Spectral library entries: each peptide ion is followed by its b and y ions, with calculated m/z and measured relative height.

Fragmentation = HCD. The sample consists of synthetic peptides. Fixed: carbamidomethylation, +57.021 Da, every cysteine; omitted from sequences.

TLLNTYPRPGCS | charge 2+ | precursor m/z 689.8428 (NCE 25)
1. ion at 215.1390, 64 = b2
2. ion at 328.2231, 14 = b3
3. ion at 420.1548, 10 = y4
4. ion at 442.2660, 9 = b4
5. ion at 543.3137, 6 = b5
6. ion at 576.2559, 4 = y5
7. ion at 582.7770, 19 = y10++
8. ion at 673.3086, 100 = y6
9. ion at 706.3770, 2 = b6
10. ion at 836.3719, 47 = y7
11. ion at 937.4196, 42 = y8
12. ion at 959.5309, 7 = b8
13. ion at 1051.4625, 58 = y9
14. ion at 1164.5466, 27 = y10

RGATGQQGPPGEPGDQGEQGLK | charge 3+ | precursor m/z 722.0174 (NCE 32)
1. ion at 147.1128, 6 = y1
2. ion at 285.1670, 4 = b3
3. ion at 286.1510, 7 = b6++
4. ion at 317.2183, 4 = y3
5. ion at 350.1803, 9 = b7++
6. ion at 378.6910, 35 = b8++
7. ion at 386.2146, 6 = b4
8. ion at 427.2174, 9 = b9++
9. ion at 443.2361, 5 = b5
10. ion at 445.2769, 8 = y4
11. ion at 475.7438, 4 = b10++
12. ion at 504.2545, 7 = b11++
13. ion at 514.7540, 68 = y10++
14. ion at 571.2947, 24 = b6
15. ion at 631.3409, 12 = y6
16. ion at 656.3124, 4 = y13++
17. ion at 699.3533, 34 = b7
18. ion at 704.8388, 28 = y14++
19. ion at 756.3748, 100 = b8
20. ion at 759.3995, 12 = y7
21. ion at 874.4265, 6 = y8
22. ion at 931.4479, 11 = y9
23. ion at 1007.5017, 7 = b11
24. ion at 1028.5007, 91 = y10
25. ion at 1136.5443, 30 = b12
26. ion at 1214.5648, 5 = y12
27. ion at 1311.6176, 16 = y13

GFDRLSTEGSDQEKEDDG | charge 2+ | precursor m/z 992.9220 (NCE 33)
1. ion at 476.2252, 30 = b4
2. ion at 563.2308, 39 = y5
3. ion at 676.3413, 14 = b6
4. ion at 711.8102, 9 = b13++
5. ion at 777.3890, 17 = b7
6. ion at 840.3790, 40 = b15++
7. ion at 897.8925, 29 = b16++
8. ion at 906.4316, 31 = b8
9. ion at 955.4059, 30 = b17++
10. ion at 963.4531, 14 = b9
11. ion at 1165.5120, 100 = b11
12. ion at 1293.5706, 36 = b12
13. ion at 1422.6132, 63 = b13

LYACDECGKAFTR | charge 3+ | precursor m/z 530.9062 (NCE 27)
1. ion at 175.1190, 1 = y1
2. ion at 276.1666, 1 = y2
3. ion at 277.1547, 9 = b2
4. ion at 348.1918, 1 = b3
5. ion at 420.2133, 1 = y7++
6. ion at 423.2350, 1 = y3
7. ion at 484.7346, 3 = y8++
8. ion at 494.2722, 3 = y4
9. ion at 508.2224, 1 = b4
10. ion at 542.2480, 6 = y9++
11. ion at 622.2634, 20 = y10++
12. ion at 623.2494, 2 = b5
13. ion at 657.7819, 100 = y11++
14. ion at 658.2759, 36 = b11++
15. ion at 679.3886, 2 = y6
16. ion at 739.3136, 27 = y12++
17. ion at 839.4193, 2 = y7
18. ion at 968.4619, 1 = y8
19. ion at 1083.4888, 2 = y9
20. ion at 1243.5194, 1 = y10

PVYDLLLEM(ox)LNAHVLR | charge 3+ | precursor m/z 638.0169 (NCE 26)
1. ion at 175.1190, 7 = y1
2. ion at 197.1284, 54 = b2
3. ion at 262.6688, 2 = y4++
4. ion at 288.2030, 7 = y2
5. ion at 298.1874, 2 = y5++
6. ion at 355.2088, 4 = y6++
7. ion at 360.1918, 9 = b3
8. ion at 387.2714, 7 = y3
9. ion at 411.7509, 2 = y7++
10. ion at 475.2187, 13 = b4
11. ion at 485.2686, 8 = y8++
12. ion at 524.3303, 9 = y4
13. ion at 549.7899, 11 = y9++
14. ion at 588.3028, 13 = b5
15. ion at 595.3674, 8 = y5
16. ion at 606.3319, 24 = y10++
17. ion at 662.8739, 29 = y11++
18. ion at 701.3868, 13 = b6
19. ion at 709.4104, 14 = y6
20. ion at 719.4160, 17 = y12++
21. ion at 763.3896, 1 = b13++
22. ion at 776.9294, 22 = y13++
23. ion at 812.9238, 2 = b14++
24. ion at 814.4709, 6 = b7
25. ion at 822.4944, 7 = y7
26. ion at 858.4611, 100 = y14++
27. ion at 869.4658, 1 = b15++
28. ion at 907.9953, 18 = y15++
29. ion at 943.5135, 4 = b8
30. ion at 969.5298, 4 = y8
31. ion at 1090.5490, 2 = b9
32. ion at 1098.5724, 5 = y9
33. ion at 1211.6565, 4 = y10

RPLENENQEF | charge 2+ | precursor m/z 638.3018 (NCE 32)
1. ion at 166.0863, 79 = y1
2. ion at 254.1611, 26 = b2
3. ion at 295.1288, 7 = y2
4. ion at 305.6690, 3 = b5++
5. ion at 367.2452, 41 = b3
6. ion at 370.1903, 16 = b6++
7. ion at 423.1874, 3 = y3
8. ion at 427.2118, 61 = b7++
9. ion at 491.2411, 66 = b8++
10. ion at 496.2878, 58 = b4
11. ion at 555.7623, 21 = b9++
12. ion at 610.3307, 58 = b5
13. ion at 739.3734, 96 = b6
14. ion at 853.4163, 100 = b7
15. ion at 981.4749, 81 = b8
16. ion at 1110.5175, 39 = b9

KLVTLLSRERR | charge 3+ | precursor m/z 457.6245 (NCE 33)
1. ion at 166.1137, 1 = y2++
2. ion at 175.1190, 49 = y1
3. ion at 242.1863, 5 = b2
4. ion at 331.2201, 4 = y2
5. ion at 341.2547, 2 = b3
6. ion at 352.2015, 1 = y5++
7. ion at 408.7436, 2 = y6++
8. ion at 460.2627, 1 = y3
9. ion at 465.2856, 5 = y7++
10. ion at 515.8094, 33 = y8++
11. ion at 520.8268, 1 = b9++
12. ion at 565.3436, 100 = y9++
13. ion at 598.8773, 3 = b10++
14. ion at 621.8857, 85 = y10++
15. ion at 816.4799, 1 = y6

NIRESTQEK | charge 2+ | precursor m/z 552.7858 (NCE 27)
1. ion at 147.1128, 74 = y1
2. ion at 228.1343, 10 = b2
3. ion at 276.1554, 37 = y2
4. ion at 384.2354, 11 = b3
5. ion at 404.2140, 7 = y3
6. ion at 415.2118, 5 = b7++
7. ion at 439.2223, 3 = y7++
8. ion at 479.7331, 13 = b8++
9. ion at 495.7644, 5 = y8++
10. ion at 505.2617, 7 = y4
11. ion at 513.2780, 15 = b4
12. ion at 592.2937, 12 = y5
13. ion at 600.3100, 9 = b5
14. ion at 701.3577, 28 = b6
15. ion at 721.3363, 11 = y6
16. ion at 829.4163, 75 = b7
17. ion at 877.4374, 11 = y7
18. ion at 958.4589, 100 = b8

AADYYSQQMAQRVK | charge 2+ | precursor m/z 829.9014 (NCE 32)
1. ion at 143.0815, 12 = b2
2. ion at 147.1128, 5 = y1
3. ion at 246.1812, 3 = y2
4. ion at 258.1085, 62 = b3
5. ion at 402.2823, 19 = y3
6. ion at 421.1718, 27 = b4
7. ion at 530.3409, 14 = y4
8. ion at 538.2875, 10 = y9++
9. ion at 584.2351, 10 = b5
10. ion at 601.3780, 38 = y5
11. ion at 619.8192, 22 = y10++
12. ion at 701.3508, 39 = y11++
13. ion at 732.4185, 42 = y6
14. ion at 758.8643, 29 = y12++
15. ion at 794.3828, 5 = y13++
16. ion at 860.4771, 35 = y7
17. ion at 927.3843, 5 = b8
18. ion at 988.5356, 34 = y8
19. ion at 1075.5677, 100 = y9
20. ion at 1238.6310, 42 = y10

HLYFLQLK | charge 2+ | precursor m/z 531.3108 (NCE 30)
1. ion at 147.1128, 23 = y1
2. ion at 251.1503, 100 = b2
3. ion at 260.1969, 24 = y2
4. ion at 337.6867, 6 = b5++
5. ion at 388.2554, 11 = y3
6. ion at 401.7159, 2 = b6++
7. ion at 414.2136, 12 = b3
8. ion at 501.3395, 13 = y4
9. ion at 561.2820, 25 = b4
10. ion at 648.4079, 19 = y5
11. ion at 674.3661, 26 = b5
12. ion at 802.4246, 29 = b6
13. ion at 811.4713, 100 = y6
14. ion at 915.5087, 7 = b7
15. ion at 924.5553, 41 = y7

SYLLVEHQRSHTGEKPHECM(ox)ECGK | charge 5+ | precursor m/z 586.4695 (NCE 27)
1. ion at 147.1128, 2 = y1
2. ion at 204.1343, 4 = y2
3. ion at 251.1026, 100 = b2
4. ion at 364.1867, 22 = b3
5. ion at 477.2708, 4 = b4
6. ion at 526.8831, 4 = y13+++
7. ion at 696.2999, 12 = y17+++
8. ion at 741.9862, 21 = y18+++
9. ion at 785.0004, 27 = y19+++
10. ion at 818.0232, 39 = y20+++
11. ion at 855.7179, 7 = y21+++
12. ion at 855.7252, 7 = b21+++

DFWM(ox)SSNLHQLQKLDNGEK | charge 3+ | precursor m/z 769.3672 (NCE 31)
1. ion at 147.1128, 24 = y1
2. ion at 263.1026, 19 = b2
3. ion at 333.1768, 18 = y3
4. ion at 447.2198, 24 = y4
5. ion at 449.1819, 29 = b3
6. ion at 562.2467, 14 = y5
7. ion at 631.7666, 10 = b10++
8. ion at 675.3308, 19 = y6
9. ion at 711.8886, 7 = y12++
10. ion at 752.3379, 7 = b12++
11. ion at 803.4258, 31 = y7
12. ion at 812.4261, 33 = y14++
13. ion at 855.9421, 100 = y15++
14. ion at 929.4598, 81 = y16++
15. ion at 1022.4995, 24 = y17++
16. ion at 1044.5684, 18 = y9
17. ion at 1172.6270, 16 = y10
18. ion at 1262.5259, 9 = b10
19. ion at 1309.6859, 12 = y11

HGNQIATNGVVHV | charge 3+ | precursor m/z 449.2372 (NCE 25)
1. ion at 118.0863, 22 = y1
2. ion at 219.0982, 11 = b4++
3. ion at 255.1452, 26 = y2
4. ion at 275.6403, 20 = b5++
5. ion at 309.1306, 3 = b3
6. ion at 311.1588, 6 = b6++
7. ion at 354.2136, 14 = y3
8. ion at 361.6826, 5 = b7++
9. ion at 437.1891, 100 = b4
10. ion at 447.2148, 4 = b9++
11. ion at 510.3035, 17 = y5
12. ion at 550.2732, 30 = b5
13. ion at 621.3104, 20 = b6
14. ion at 624.3464, 20 = y6
15. ion at 725.3940, 34 = y7
16. ion at 796.4312, 22 = y8